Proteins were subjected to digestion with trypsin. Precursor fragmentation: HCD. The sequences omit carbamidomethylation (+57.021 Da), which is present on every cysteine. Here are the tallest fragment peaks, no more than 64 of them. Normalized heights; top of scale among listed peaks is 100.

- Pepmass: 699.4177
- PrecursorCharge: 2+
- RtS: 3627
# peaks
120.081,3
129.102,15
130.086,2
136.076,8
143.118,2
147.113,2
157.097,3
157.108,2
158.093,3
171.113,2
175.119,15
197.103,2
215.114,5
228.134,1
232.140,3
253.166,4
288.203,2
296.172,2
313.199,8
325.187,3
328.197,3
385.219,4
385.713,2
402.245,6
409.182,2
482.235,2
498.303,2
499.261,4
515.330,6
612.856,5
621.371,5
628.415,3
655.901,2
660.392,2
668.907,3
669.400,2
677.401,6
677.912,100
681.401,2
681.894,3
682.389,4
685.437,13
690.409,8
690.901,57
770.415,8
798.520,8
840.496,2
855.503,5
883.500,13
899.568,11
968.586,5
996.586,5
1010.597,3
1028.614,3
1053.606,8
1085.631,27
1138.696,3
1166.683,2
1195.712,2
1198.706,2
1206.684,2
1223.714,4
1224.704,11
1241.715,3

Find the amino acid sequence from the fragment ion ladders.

Precursor m/z 699.4177, charge 2+, neutral mass 1396.821 Da.

y ladder from the C-terminus, baseline water + proton = 19.018:
y1 175.119: +156.101 = R
y2 232.140: +57.021 = G
y4 402.245: +170.105 = a gap consistent with A + V, or G + L/I
y5 515.330: +113.085 = L/I
y6 628.415: +113.085 = L/I
y7 685.437: +57.022 = G
y8 798.520: +113.083 = L/I
y9 899.568: +101.048 = T
y10 1028.614: +129.046 = E
y11 1085.631: +57.017 = G
The gap from the last y ion to the whole peptide (MH+) is 312.20, which corresponds to a mass that would fit R + R

b-ion series, N-terminus onward, starting at 1.007 (a proton):
b ion 157.097: +156.090 = a gap consistent with R, or G + V
b ion 313.199: +156.102 = R
b ion 499.261: +186.062 = a gap consistent with W, or A + D, or E + G
b ion 770.415: +271.154 = unidentified residues
b ion 883.500: +113.085 = L/I
b ion 996.586: +113.086 = L/I
b ion 1053.606: +57.020 = G
b ion 1166.683: +113.077 = L/I
b ion 1223.714: +57.031 = G
From: last b ion; to: whole peptide (MH+ - H2O); difference: 156.10 = R

Putting the steps together: <gap 156.090>RGETLGLLGLGR. This is not a full sequence. Leu and Ile weigh the same, so both are written L.

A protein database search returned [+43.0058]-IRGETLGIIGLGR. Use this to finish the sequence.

[+43.0058]-I weighs 156.090, for the gap of 156.090.
The peptide's calculated mass is 1396.815 Da.

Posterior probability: 0.99
Peak labels:
- a1, 129.102
- internal LG-CO, 143.118
- b1, 157.097
- y1-H2O, 157.108
- y1-NH3, 158.093
- internal LG, 171.113
- y1, 175.119
- y2-NH3, 215.114
- internal GLG, 228.134
- y2, 232.140
- b2-NH3, 296.172
- b2, 313.199
- y3-NH3, 328.197
- y4-NH3, 385.219
- b7++, 385.713
- y4, 402.245
- b4-NH3, 482.235
- y5-NH3, 498.303
- b4, 499.261
- y5, 515.330
- y12-NH3++, 612.856
- y12++, 621.371
- y6, 628.415
- y7, 685.437
- p-H2O++, 690.409
- p-NH3++, 690.901
- b7, 770.415
- y8, 798.520
- a8, 855.503
- b8, 883.500
- y9, 899.568
- a9, 968.586
- b9, 996.586
- y10-H2O, 1010.597
- y10, 1028.614
- b10, 1053.606
- y11, 1085.631
- a11, 1138.696
- b11, 1166.683
- a12, 1195.712
- b12-NH3, 1206.684
- b12, 1223.714
- y12-NH3, 1224.704